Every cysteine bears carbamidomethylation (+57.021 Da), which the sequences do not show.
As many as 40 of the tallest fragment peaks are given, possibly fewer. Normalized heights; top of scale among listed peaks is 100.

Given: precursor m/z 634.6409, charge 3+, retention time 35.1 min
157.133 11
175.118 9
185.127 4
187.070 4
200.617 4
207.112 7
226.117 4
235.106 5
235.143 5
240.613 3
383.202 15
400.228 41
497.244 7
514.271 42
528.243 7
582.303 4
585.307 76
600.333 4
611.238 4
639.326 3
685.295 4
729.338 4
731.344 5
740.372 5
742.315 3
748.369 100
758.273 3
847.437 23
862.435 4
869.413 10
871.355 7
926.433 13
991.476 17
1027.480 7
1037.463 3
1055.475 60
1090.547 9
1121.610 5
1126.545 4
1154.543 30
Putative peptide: ALLM(+15.99)HGTEGEVYANPQR, probability 0.99
Formula: C81H128N24O27S; Mass error: -4.9 ppm; Share of listed intensity explained: 93%; Neutral mass: 1900.901 Da
Annotation: 157.133 [a2] | 175.118 [y1] | 185.127 [b2] | 187.070 [internal EG] | 200.617 [y3²⁺] | 207.112 [internal YA-CO] | 226.117 [internal PQ] | 235.106 [internal YA] | 383.202 [y3-NH3] | 400.228 [y3] | 497.244 [y4-NH3] | 514.271 [y4] | 528.243 [b10²⁺] | 582.303 [b5] | 585.307 [y5] | 639.326 [b6] | 729.338 [y13²⁺] | 731.344 [y6-NH3] | 740.372 [b7] | 748.369 [y6] | 847.437 [y7] | 862.435 [b9-CH4SO] | 869.413 [b8] | 926.433 [b9] | 991.476 [b10-CH4SO] | 1027.480 [a10] | 1037.463 [b10-H2O] | 1055.475 [b10] | 1090.547 [b11-CH4SO] | 1126.545 [a11] | 1154.543 [b11]

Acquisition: Peptides were generated by digestion with trypsin. The mass spectrometer used was Orbitrap Fusion Lumos, with HCD as the fragmentation method.